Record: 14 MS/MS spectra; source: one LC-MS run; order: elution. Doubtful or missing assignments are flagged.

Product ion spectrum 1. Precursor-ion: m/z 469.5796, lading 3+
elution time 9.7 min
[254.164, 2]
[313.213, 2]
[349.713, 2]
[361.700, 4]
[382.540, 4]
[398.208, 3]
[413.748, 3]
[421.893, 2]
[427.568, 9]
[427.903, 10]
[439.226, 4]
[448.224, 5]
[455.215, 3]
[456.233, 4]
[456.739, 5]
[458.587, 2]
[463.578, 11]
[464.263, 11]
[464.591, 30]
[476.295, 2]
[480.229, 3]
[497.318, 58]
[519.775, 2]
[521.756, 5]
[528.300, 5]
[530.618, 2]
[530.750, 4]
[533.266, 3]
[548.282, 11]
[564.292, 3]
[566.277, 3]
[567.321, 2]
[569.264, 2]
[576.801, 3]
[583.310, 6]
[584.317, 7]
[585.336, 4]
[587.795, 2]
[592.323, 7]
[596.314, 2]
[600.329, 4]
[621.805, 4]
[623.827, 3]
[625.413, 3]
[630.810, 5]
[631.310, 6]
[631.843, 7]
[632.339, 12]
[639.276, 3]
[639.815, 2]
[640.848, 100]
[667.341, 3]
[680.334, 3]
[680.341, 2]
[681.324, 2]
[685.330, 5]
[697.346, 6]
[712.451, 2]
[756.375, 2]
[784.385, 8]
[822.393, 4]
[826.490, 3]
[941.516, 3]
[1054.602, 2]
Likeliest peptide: YLRDHHHTLSK - highly likely
Modifications: none
Theoretical neutral mass: 1405.7215 Da
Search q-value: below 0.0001
Ion assignments: 585.336: y5 | 361.700: y6^2 | 548.282: b4 | 685.330: b5 | 822.393: b6 | 480.229: b7^2 | 530.750: b8^2 | 630.810: b10^2 | 567.321: y5-H2O | 667.341: b5-H2O | 521.756: b8-H2O^2 | 621.805: b10-H2O^2 | 463.578: precursor-H2O^3 | 631.310: b10^2+i

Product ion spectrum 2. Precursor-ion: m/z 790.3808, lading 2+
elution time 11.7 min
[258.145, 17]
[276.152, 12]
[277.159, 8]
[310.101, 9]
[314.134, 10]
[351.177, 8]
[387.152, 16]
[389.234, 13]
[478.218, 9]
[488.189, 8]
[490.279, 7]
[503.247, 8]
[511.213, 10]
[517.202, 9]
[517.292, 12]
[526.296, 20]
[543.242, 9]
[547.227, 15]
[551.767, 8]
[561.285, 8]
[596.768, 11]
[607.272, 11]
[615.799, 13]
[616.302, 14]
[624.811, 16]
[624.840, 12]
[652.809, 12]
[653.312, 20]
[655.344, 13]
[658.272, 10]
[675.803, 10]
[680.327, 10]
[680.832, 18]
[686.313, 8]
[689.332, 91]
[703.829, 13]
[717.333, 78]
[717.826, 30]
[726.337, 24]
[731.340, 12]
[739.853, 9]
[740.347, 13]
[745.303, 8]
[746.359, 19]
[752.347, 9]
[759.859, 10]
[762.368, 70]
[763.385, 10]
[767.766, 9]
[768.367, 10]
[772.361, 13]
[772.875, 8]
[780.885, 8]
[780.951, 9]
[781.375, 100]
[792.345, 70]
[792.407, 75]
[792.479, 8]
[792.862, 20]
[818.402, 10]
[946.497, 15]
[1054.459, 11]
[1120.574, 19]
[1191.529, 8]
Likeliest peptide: TTEQSSKYEHLEK - almost certain
Modifications: none
Theoretical neutral mass: 1578.7526 Da
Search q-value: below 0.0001
Ion assignments: 276.152: y2 | 389.234: y3 | 526.296: y4 | 655.344: y5 | 818.402: y6 | 946.497: y7 | 1120.574: y9 | 624.811: y10^2 | 689.332: y11^2 | 739.853: y12^2 | 547.227: b5 | 762.368: b7 | 1054.459: b9 | 1191.529: b10 | 652.809: b11^2 | 717.333: b12^2 | 258.145: y2-H2O | 615.799: y10-H2O^2 | 616.302: y10-NH3^2 | 680.327: y11-H2O^2 | 680.832: y11-NH3^2 | 731.340: y12-NH3^2 | 314.134: b3-H2O | 781.375: precursor-H2O^2

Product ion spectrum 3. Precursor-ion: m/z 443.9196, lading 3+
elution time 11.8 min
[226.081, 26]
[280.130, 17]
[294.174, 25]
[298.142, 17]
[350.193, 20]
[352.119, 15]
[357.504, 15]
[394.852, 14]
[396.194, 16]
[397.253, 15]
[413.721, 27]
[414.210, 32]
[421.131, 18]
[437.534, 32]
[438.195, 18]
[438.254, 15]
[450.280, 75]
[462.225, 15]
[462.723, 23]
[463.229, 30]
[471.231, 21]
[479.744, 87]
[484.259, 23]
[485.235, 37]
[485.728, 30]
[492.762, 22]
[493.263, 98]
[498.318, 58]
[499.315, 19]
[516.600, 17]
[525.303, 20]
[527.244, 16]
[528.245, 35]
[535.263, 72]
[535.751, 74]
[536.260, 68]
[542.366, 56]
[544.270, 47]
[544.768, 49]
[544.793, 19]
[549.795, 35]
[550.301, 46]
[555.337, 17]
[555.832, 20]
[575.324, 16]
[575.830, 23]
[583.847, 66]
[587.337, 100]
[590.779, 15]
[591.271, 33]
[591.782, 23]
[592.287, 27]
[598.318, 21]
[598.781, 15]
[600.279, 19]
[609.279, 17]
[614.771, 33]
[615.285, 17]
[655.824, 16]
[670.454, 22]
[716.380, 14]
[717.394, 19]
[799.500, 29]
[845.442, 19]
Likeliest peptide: YGNPVEKPAVKK - highly likely
Modifications: none
Theoretical neutral mass: 1328.7452 Da
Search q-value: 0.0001
Ion assignments: 542.366: y5 | 670.454: y6 | 799.500: y7 | 498.318: y9^2 | 555.337: y10^2 | 583.847: y11^2 | 575.324: y11-NH3^2 | 438.254: precursor-NH3^3

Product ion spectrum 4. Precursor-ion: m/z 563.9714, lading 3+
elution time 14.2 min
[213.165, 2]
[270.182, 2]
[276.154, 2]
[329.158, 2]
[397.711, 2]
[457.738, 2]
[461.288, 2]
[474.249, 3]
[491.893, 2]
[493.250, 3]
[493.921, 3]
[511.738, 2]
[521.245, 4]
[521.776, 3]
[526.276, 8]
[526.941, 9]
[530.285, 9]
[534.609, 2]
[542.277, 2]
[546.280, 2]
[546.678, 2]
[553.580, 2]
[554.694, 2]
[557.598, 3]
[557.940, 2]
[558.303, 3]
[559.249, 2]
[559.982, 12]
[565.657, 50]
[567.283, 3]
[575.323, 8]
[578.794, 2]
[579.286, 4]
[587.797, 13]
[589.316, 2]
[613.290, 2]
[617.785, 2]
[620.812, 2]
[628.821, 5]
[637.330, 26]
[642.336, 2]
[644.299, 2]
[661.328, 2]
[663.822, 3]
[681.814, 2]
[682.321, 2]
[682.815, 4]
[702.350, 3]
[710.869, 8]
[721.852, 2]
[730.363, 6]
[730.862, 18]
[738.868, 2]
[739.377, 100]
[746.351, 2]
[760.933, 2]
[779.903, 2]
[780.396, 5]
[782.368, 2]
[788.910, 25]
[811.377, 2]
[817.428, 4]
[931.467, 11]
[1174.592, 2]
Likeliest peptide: IVGFVDKNNQNASKR - almost certain
Modifications: none
Theoretical neutral mass: 1688.8958 Da
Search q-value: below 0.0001
Ion assignments: 461.288: y4 | 575.323: y5 | 817.428: y7 | 931.467: y8 | 530.285: y9^2 | 1174.592: y10 | 587.797: y10^2 | 637.330: y11^2 | 710.869: y12^2 | 474.249: y12^3 | 739.377: y13^2 | 493.250: y13^3 | 788.910: y14^2 | 526.276: y14^3 | 270.182: b3 | 558.303: b10^2 | 521.776: y9-NH3^2 | 578.794: y10-H2O^2 | 579.286: y10-NH3^2 | 628.821: y11-NH3^2 | 702.350: y12-NH3^2 | 730.363: y13-H2O^2 | 730.862: y13-NH3^2 | 779.903: y14-H2O^2 | 780.396: y14-NH3^2

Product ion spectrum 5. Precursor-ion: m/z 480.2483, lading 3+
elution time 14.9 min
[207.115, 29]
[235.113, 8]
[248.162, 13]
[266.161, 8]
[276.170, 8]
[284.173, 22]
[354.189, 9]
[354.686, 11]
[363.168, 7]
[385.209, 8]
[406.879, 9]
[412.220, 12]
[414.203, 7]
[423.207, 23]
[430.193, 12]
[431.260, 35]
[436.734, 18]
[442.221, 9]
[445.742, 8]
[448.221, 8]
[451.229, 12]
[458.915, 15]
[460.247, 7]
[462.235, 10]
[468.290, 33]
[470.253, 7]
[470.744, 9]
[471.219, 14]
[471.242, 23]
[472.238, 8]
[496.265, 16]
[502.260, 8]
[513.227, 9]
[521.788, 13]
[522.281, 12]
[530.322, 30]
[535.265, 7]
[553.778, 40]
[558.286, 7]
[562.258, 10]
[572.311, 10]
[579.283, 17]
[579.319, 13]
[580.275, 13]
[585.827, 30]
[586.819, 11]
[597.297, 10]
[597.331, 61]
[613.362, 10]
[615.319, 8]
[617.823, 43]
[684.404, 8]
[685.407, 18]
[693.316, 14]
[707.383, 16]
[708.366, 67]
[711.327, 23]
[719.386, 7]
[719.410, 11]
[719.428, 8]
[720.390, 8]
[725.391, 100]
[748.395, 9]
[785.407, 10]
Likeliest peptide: GFKDDKAM(ox)VGGLGK - highly likely
Modifications: oxidation on M8
Theoretical neutral mass: 1437.7286 Da
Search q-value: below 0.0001
Protein: Acetyl-coenzyme A carboxylase carboxyl transferase subunit alpha (accA, A0ABY0M121)
Ion assignments: 431.260: y5 | 530.322: y6 | 748.395: y8 | 496.265: y10^2 | 553.778: y11^2 | 617.823: y12^2 | 412.220: y12^3 | 448.221: b4 | 613.362: y7-CH4SO | 684.404: y8-CH4SO | 585.827: y12-CH4SO^2 | 458.915: precursor-CH4SO^3
Looks chimeric with: SFQEALHK, 2+, precursor 480.25. Ions: 284.173: y2 | 363.168: b3 | 468.290: y4 | 597.331: y5 | 725.391: y6

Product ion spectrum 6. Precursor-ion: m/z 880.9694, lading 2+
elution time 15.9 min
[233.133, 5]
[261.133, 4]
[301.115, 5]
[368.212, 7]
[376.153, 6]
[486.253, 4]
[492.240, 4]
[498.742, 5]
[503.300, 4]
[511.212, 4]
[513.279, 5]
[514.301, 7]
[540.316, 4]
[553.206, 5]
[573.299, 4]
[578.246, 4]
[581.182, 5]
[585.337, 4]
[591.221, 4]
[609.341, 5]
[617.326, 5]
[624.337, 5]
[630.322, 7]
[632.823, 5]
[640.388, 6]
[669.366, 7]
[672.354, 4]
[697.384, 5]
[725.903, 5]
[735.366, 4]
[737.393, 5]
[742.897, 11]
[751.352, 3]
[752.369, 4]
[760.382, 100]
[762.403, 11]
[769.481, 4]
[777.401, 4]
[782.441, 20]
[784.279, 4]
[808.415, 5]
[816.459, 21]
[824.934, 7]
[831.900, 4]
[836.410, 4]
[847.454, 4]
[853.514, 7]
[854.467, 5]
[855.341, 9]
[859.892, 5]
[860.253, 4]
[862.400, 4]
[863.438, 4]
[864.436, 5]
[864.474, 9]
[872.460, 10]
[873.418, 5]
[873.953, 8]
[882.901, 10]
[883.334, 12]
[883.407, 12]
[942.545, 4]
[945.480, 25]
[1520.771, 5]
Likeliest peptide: IKPYDAKPATVNNAMK - highly likely
Modifications: none
Theoretical neutral mass: 1759.9291 Da
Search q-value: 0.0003
Ion assignments: 777.401: y7 | 945.480: y9 | 630.322: y12^2 | 760.382: y14^2 | 617.326: b5 | 816.459: b7 | 872.460: precursor-NH3^2

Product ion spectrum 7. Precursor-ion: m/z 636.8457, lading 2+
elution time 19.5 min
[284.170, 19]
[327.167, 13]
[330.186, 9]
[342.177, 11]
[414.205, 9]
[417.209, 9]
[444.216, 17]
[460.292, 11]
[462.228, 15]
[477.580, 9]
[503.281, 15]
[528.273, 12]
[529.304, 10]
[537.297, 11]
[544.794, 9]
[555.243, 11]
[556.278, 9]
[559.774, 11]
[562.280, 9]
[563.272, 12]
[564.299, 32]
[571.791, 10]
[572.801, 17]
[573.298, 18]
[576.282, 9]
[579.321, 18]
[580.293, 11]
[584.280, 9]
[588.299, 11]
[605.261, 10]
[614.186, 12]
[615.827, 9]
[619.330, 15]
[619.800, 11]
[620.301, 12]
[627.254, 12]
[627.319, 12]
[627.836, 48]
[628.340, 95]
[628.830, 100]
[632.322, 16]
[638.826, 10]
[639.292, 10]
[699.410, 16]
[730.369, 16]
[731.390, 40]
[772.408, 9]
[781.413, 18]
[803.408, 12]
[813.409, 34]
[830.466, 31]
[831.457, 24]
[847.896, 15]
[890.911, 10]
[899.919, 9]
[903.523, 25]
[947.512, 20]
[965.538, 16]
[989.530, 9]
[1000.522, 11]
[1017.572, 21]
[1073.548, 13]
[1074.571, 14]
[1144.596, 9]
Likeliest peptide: KAFLDETLAHK - highly likely
Modifications: none
Theoretical neutral mass: 1271.6874 Da
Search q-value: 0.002
Ion assignments: 284.170: y2 | 813.409: y7 | 1073.548: y9 | 1144.596: y10 | 572.801: y10^2 | 460.292: b4 | 989.530: b9 | 528.273: y9-H2O^2 | 627.836: precursor-H2O^2 | 628.340: precursor-NH3^2 | 573.298: y10^2+i

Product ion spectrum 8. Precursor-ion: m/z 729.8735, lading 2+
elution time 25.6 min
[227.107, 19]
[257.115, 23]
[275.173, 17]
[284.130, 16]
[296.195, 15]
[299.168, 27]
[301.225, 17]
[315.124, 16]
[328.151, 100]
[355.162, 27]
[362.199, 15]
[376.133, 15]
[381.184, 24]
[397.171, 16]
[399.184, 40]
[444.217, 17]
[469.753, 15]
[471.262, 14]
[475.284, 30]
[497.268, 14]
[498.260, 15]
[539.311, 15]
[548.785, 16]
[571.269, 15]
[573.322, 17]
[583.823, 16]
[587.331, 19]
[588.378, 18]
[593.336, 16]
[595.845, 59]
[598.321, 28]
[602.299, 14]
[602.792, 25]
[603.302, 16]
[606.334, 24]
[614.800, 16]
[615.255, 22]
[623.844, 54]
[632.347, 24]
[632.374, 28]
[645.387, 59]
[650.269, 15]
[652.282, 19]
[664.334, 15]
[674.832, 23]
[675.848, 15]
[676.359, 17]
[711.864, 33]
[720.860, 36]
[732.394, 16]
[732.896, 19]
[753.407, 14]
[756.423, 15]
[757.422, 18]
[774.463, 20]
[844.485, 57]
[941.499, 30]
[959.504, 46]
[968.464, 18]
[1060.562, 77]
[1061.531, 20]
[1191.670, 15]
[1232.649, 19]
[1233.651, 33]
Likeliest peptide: AETPTDAQGLLSQK - almost certain
Modifications: none
Theoretical neutral mass: 1457.7362 Da
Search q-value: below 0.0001
Protein: GldL (BB050_00768, A0A1G5KD82)
Ion assignments: 275.173: y2 | 362.199: y3 | 475.284: y4 | 588.378: y5 | 645.387: y6 | 844.485: y8 | 959.504: y9 | 1060.562: y10 | 399.184: b4 | 615.255: b6 | 756.423: y7-NH3 | 941.499: y9-H2O | 471.262: y9-H2O^2 | 284.130: b3-H2O | 381.184: b4-H2O | 720.860: precursor-H2O^2 | 299.168: internal QGL | 328.151: internal ETP

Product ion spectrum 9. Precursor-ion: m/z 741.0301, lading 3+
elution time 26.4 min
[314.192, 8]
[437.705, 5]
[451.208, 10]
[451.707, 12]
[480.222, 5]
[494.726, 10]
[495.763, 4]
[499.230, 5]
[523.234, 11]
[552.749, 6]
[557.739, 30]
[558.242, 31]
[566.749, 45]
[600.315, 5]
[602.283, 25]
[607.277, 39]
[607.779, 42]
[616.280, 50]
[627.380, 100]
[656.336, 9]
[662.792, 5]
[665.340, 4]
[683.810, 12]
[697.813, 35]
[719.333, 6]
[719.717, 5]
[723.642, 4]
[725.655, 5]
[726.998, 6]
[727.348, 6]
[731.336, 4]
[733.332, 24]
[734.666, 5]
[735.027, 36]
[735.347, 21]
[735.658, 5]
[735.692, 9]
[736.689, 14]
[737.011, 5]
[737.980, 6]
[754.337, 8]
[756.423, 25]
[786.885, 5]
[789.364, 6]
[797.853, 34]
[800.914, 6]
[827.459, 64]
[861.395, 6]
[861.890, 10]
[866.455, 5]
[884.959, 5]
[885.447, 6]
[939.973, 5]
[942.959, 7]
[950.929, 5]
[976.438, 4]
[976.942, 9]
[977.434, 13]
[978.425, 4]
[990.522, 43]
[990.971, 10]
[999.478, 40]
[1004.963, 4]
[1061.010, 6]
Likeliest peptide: GGDLHHHFSGSVYAEPLLER - almost certain
Modifications: none
Theoretical neutral mass: 2220.0712 Da
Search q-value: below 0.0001
Ion assignments: 627.380: y5 | 314.192: y5^2 | 756.423: y6 | 827.459: y7 | 990.522: y8 | 495.763: y8^2 | 939.973: y16^2 | 480.222: b5 | 754.337: b7 | 451.208: b8^2 | 494.726: b9^2 | 523.234: b10^2 | 566.749: b11^2 | 616.280: b12^2 | 697.813: b13^2 | 733.332: b14^2 | 797.853: b15^2 | 557.739: b11-H2O^2 | 607.277: b12-H2O^2 | 735.027: precursor-H2O^3 | 735.347: precursor-NH3^3 | 558.242: b11-H2O^2+i | 607.779: b12-H2O^2+i

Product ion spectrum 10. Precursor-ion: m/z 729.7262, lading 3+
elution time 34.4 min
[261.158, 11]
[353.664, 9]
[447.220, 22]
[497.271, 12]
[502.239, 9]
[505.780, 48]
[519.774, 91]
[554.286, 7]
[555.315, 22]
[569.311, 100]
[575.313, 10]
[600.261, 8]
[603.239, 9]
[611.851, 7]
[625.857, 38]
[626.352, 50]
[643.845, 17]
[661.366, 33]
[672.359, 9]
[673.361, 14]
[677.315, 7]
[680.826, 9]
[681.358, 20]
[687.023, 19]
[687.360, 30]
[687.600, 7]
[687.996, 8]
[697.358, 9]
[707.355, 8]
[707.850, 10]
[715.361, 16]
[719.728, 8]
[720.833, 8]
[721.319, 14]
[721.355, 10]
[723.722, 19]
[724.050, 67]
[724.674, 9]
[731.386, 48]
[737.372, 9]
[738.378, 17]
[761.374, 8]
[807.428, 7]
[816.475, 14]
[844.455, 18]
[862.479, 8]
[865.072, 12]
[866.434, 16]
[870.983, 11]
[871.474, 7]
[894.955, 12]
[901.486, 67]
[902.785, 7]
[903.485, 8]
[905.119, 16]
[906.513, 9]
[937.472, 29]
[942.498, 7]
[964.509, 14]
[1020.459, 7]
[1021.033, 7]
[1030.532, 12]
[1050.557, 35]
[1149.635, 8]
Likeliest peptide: RFELANIGHVIAQYKGENK - almost certain
Modifications: none
Theoretical neutral mass: 2186.1596 Da
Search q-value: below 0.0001
Ion assignments: 261.158: y2 | 447.220: y4 | 575.313: y5 | 738.378: y6 | 866.434: y7 | 937.472: y8 | 1050.557: y9 | 1149.635: y10 | 643.845: y11^2 | 672.359: y12^2 | 942.498: y17^2 | 731.386: b6 | 844.455: b7 | 901.486: b8 | 519.774: b9^2 | 569.311: b10^2 | 625.857: b11^2 | 661.366: b12^2 | 870.983: b15^2 | 1021.033: b18^2 | 721.355: y6-NH3 | 862.479: b15-NH3^2 | 816.475: a7 | 723.722: precursor-H2O^3 | 724.050: precursor-NH3^3 | 626.352: b11^2+i

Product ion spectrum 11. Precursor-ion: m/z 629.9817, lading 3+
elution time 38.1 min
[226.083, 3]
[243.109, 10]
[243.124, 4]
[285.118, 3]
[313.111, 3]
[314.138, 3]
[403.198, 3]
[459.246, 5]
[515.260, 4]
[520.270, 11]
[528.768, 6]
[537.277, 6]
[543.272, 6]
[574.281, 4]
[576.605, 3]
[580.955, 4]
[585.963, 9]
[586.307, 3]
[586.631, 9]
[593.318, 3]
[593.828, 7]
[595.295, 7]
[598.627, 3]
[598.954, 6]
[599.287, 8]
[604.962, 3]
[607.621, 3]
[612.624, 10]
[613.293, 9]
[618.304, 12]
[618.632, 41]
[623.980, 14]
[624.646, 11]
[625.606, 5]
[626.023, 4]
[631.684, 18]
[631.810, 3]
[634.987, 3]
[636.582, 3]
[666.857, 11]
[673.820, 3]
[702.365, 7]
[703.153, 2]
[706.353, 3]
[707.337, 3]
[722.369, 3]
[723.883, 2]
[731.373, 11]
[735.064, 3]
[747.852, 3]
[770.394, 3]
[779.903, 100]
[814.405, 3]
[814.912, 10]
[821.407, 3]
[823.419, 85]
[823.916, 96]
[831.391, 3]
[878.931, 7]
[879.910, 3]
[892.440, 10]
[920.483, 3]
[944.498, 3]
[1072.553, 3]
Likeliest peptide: NQSPEFLQEIKDHFR - almost certain
Modifications: none
Theoretical neutral mass: 1886.9275 Da
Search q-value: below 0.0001
Ion assignments: 459.246: y3 | 574.281: y4 | 702.365: y5 | 944.498: y7 | 1072.553: y8 | 593.318: y9^2 | 666.857: y10^2 | 731.373: y11^2 | 779.903: y12^2 | 520.270: y12^3 | 823.419: y13^2 | 243.109: b2 | 722.369: y11-H2O^2 | 814.405: y13-H2O^2 | 814.912: y13-NH3^2 | 878.931: y14-NH3^2 | 226.083: b2-NH3 | 313.111: b3-NH3 | 706.353: b12-H2O^2 | 623.980: precursor-H2O^3 | 823.916: y13^2+i

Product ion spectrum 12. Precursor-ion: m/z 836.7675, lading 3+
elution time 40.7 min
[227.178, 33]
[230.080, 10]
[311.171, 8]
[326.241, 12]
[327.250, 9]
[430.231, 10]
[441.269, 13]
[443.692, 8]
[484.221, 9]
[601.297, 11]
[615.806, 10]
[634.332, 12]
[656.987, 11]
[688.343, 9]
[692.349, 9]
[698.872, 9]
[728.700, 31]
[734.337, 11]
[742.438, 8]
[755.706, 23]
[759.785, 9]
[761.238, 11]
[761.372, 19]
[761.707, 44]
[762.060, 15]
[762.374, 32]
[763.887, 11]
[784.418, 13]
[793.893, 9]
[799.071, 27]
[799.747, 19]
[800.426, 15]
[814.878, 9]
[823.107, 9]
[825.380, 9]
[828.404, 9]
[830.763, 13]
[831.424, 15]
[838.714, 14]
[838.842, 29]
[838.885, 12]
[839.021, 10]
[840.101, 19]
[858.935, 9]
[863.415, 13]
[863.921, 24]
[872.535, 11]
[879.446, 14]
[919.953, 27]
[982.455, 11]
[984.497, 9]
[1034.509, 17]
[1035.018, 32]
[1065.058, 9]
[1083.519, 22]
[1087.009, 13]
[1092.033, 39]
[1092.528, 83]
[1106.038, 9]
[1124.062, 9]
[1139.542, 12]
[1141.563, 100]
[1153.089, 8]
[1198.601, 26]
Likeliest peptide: ILVDTQLAEEEKEKMEQLFSK - more likely than not; or ILVDTQLAEEEKEKM(ox)EQLFAK - less likely
The evidence is split between these peptides.
Ion assignments (best match): 634.332: y10^2 | 698.872: y11^2 | 863.415: y14^2 | 919.953: y15^2 | 1034.509: y17^2 | 1092.033: y18^2 | 1141.563: y19^2 | 761.372: y19^3 | 799.071: y20^3 | 227.178: b2 | 326.241: b3 | 441.269: b4 | 879.446: b15^2 | 1083.519: y18-NH3^2 | 830.763: precursor-H2O^3 | 761.707: y19^3+i | 863.921: y14^2+i | 1035.018: y17^2+i | 1092.528: y18^2+i

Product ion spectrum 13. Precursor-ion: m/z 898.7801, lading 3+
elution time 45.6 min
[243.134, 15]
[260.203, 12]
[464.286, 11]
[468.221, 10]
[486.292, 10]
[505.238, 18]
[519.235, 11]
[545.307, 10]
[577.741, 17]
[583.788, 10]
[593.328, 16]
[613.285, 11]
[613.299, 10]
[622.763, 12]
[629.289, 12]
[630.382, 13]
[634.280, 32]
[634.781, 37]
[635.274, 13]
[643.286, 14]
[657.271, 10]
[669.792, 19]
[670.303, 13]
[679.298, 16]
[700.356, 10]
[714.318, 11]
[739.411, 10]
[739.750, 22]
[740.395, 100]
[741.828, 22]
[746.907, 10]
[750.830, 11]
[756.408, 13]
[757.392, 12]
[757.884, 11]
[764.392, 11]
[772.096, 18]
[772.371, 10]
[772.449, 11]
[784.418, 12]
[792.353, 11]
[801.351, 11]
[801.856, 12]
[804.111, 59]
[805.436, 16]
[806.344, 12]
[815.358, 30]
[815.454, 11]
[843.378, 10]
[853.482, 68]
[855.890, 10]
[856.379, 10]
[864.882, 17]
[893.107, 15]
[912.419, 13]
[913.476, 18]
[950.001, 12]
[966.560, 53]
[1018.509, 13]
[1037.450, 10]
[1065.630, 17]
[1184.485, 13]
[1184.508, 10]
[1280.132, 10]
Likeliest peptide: IEADNHDELFTASGEVLLFEGFLK - highly likely
Modifications: none
Theoretical neutral mass: 2693.3225 Da
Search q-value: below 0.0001
Ion assignments: 464.286: y4 | 593.328: y5 | 740.395: y6 | 853.482: y7 | 966.560: y8 | 1065.630: y9 | 243.134: b2 | 1037.450: b9 | 519.235: b9^2 | 1184.508: b10 | 643.286: b11^2 | 750.830: b14^2 | 815.358: b15^2 | 864.882: b16^2 | 746.907: y14-H2O^2 | 634.280: b11-H2O^2 | 634.781: b11-NH3^2 | 669.792: b12-H2O^2 | 741.828: b14-H2O^2 | 806.344: b15-H2O^2 | 855.890: b16-H2O^2 | 856.379: b16-NH3^2 | 912.419: b17-H2O^2 | 893.107: precursor-NH3^3

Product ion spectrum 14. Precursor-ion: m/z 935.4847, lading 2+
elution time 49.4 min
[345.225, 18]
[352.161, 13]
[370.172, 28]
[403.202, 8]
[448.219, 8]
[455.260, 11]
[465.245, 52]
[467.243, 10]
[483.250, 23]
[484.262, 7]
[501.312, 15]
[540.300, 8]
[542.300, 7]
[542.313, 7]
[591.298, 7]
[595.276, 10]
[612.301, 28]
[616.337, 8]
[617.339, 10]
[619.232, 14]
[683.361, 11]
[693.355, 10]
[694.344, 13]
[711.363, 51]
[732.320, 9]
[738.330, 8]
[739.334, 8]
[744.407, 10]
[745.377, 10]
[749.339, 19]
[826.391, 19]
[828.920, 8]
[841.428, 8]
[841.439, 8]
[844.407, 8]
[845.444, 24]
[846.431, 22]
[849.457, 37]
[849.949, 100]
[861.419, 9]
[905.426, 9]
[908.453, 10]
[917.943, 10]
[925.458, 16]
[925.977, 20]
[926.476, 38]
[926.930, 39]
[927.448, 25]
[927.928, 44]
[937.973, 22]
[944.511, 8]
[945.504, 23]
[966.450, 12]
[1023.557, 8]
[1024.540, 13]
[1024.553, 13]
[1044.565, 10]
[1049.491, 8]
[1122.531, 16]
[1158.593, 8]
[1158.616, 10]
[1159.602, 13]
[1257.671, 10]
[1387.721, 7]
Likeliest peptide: GNPTIEVDVVTENGVLGR as its M+1 isotope - highly likely
Modifications: none
Theoretical neutral mass: 1867.9640 Da
Ion assignments: 345.225: y3 | 501.312: y5 | 744.407: y7 | 845.444: y8 | 944.511: y9 | 1158.616: y11 | 1257.671: y12 | 849.457: y16^2 | 370.172: b4 | 483.250: b5 | 612.301: b6 | 711.363: b7 | 826.391: b8 | 925.458: b9 | 1024.540: b10 | 352.161: b4-H2O | 465.245: b5-H2O | 595.276: b6-NH3 | 693.355: b7-H2O | 694.344: b7-NH3 | 455.260: a5 | 925.977: precursor-H2O^2 | 926.476: precursor-NH3^2 | 540.300: internal PTIEV
Looks chimeric with: QYETNIGVDLGMFNNR, 2+, precursor 935.94. Ions: 403.202: y3 | 738.330: y6 | 749.339: b6 | 1122.531: y10

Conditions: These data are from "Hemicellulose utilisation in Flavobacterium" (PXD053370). The analysed material came from Flavobacterium sp. F52. Cleaved with trypsin. The instrument used was Orbitrap Fusion.